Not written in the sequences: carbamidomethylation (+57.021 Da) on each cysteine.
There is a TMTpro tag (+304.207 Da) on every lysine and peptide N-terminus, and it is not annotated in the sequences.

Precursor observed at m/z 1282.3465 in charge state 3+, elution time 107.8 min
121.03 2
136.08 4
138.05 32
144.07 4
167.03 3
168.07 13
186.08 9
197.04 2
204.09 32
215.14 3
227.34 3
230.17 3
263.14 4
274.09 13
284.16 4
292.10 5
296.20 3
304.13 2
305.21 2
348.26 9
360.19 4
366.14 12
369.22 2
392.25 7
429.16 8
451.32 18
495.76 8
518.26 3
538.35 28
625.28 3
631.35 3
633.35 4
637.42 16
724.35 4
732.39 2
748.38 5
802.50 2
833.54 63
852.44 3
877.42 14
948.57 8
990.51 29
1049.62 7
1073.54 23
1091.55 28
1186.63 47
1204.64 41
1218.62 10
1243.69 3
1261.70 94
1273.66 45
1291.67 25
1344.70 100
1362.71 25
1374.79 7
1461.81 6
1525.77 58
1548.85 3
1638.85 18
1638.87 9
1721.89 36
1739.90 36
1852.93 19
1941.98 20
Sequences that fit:
- GGVDDEITLSAYITMALLESSLPDTDPVVSK (confident)
Molecular formula: C157[13C]14H280N34[15N]4O58S | Calculated mass: 3844.0200 Da | Intensity explained: 81% | Observed mass: 3844.018 Da
Peak assignments: y1+ (451.32); y2+ (538.35); y3+ (637.42); y5+ (833.54); y6+ (948.57); y7+ (1049.62); y9+ (1261.70); y9++ (631.35); y10+ (1374.79); y11+ (1461.81); y12+ (1548.85); b4+ (633.35); b5+ (748.38); b6+ (877.42); b7+ (990.51); b8+ (1091.55); b9+ (1204.64); b10+ (1291.67); b11+ (1362.71); b12+ (1525.77); b13+ (1638.85); b14+ (1739.90); b16+ (1941.98); y9-H2O+ (1243.69); b8-H2O+ (1073.54); b9-H2O+ (1186.63); b10-H2O+ (1273.66); b11-H2O+ (1344.70); b14-H2O+ (1721.89); b15-H2O+ (1852.93); int. IT (215.14); int. PVV (296.20); int. TMA (304.13); int. PDTD (429.16); int. PDTDPV (625.28); immonium Y (136.08); tag ion (305.21)

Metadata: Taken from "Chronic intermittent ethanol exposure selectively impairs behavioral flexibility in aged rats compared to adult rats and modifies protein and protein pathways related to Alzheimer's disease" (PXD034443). The specimen is from Rattus norvegicus. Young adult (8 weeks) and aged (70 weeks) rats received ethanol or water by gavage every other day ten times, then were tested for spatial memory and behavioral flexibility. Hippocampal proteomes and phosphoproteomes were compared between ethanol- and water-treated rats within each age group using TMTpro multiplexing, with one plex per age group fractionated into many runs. Sample details: material: hippocampus; time: aged (70 weeks old at start); tmt mix: ethanol gavage and water gavage rats; fraction: 3. The peptides come from proteins digested with trypsin. The data come from Q Exactive HF.